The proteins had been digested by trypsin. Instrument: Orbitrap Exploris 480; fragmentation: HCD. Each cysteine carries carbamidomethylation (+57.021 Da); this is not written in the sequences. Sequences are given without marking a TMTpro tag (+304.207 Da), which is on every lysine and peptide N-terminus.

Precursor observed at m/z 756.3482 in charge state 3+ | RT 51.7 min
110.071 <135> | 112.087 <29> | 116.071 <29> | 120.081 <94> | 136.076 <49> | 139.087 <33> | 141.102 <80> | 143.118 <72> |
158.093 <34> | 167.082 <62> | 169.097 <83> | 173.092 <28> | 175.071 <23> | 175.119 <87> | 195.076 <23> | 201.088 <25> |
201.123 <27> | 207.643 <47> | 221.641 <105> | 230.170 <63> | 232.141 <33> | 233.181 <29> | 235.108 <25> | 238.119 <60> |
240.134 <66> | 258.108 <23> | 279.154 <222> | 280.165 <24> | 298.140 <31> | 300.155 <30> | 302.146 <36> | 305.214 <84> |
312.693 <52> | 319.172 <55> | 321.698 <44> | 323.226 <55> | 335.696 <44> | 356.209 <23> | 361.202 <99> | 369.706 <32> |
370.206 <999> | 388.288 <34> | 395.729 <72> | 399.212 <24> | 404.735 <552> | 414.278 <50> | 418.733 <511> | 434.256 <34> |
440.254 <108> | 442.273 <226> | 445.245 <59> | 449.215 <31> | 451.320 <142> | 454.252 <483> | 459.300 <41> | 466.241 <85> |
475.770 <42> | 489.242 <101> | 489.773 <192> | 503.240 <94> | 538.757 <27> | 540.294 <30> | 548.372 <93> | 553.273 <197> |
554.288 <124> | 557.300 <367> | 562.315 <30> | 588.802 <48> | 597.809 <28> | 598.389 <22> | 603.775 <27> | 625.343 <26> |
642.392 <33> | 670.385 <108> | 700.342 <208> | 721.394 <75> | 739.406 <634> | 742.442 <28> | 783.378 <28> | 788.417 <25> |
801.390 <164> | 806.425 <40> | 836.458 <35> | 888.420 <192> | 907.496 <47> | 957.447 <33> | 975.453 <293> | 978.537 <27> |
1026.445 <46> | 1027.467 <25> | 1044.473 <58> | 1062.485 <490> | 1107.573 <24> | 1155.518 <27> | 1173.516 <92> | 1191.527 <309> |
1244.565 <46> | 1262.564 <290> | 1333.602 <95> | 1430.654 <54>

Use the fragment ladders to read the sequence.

For precursor m/z 756.3482 and charge 3+: neutral mass 2266.023 Da.

From the C-terminus, the y series, with water plus one proton (19.018) as its origin:
y1 175.119: +156.101 = R
y2 232.141: +57.022 = G
y3 319.172: +87.031 = S
y4 466.241: +147.069 = F
y5 553.273: +87.032 = S
y6 700.342: +147.069 = F
y7 801.390: +101.048 = T
y8 888.420: +87.030 = S
y9 975.453: +87.033 = S
y10 1062.485: +87.032 = S
y11 1191.527: +129.042 = E
y12 1262.564: +71.037 = A
y13 1333.602: +71.038 = A
y14 1430.654: +97.052 = P
Whole peptide (MH+) minus the last y ion: 836.38 = an unresolved gap

From a start of one proton (1.007), the b ions read from the N-terminal end:
b1 442.273: +441.266 = H with the terminal +304.21
b2 557.300: +115.027 = D
b3 670.385: +113.085 = L/I

From b 670.385, y 1430.654 and the neutral mass: 167.00 = S(+79.97)

So the match is HDLS[Phospho]PAAESSSTFSFSGR, and its mass works out to 2266.023 Da. The mass differences alone cannot distinguish L from I.

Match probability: 0.99
Explained peaks: y1 +R at 175.119 | y2 +G at 232.141 | y3 +S at 319.172 | y4 +F at 466.241 | y5 +S at 553.273 | y6 +F at 700.342 | y7 +T at 801.390 | y8 +S at 888.420 | y9 +S at 975.453 | y10 +S at 1062.485 | y11 +E at 1191.527 | y12 +A at 1262.564 | y13 +A at 1333.602 | y14 +P at 1430.654 | b1 +H at 442.273 | b1(2+) at 221.641 | b2 +D at 557.300 | b2(2+) at 279.154 | b3 +L at 670.385 | b3(2+) at 335.696 | b6(2+) +S[Phospho]PA at 503.240 | b7(2+) +A at 538.757 | y1-NH3 at 158.093 | y3-NH3 at 302.146 | y4-NH3 at 449.215 | y7-H2O at 783.378 | y9-H2O at 957.447 | y10-H2O at 1044.473 | y11-H2O at 1173.516 | y12-H2O at 1244.565 | b4-H3PO4 at 739.406 | b4-H3PO4(2+) at 370.206 | b5-H3PO4 at 836.458 | b5-H3PO4(2+) at 418.733 | b6-H3PO4 at 907.496 | b6-H3PO4(2+) at 454.252 | b7-H3PO4 at 978.537 | b7-H3PO4(2+) at 489.773 | b8-H3PO4 at 1107.573 | b8-H3PO4(2+) at 554.288 | b9-H3PO4(2+) at 597.809 | a1 at 414.278 | a3 at 642.392 | int(PA-CO) at 141.102 | int(PA) at 169.097 | int(AE-CO) at 173.092 | int(SS) at 175.071 | int(AE) at 201.088 | int(FS) at 235.108 | int(PAA) at 240.134 | imm. H at 110.071 | imm. R-NH3 at 112.087 | imm. F at 120.081 | tag ion at 305.214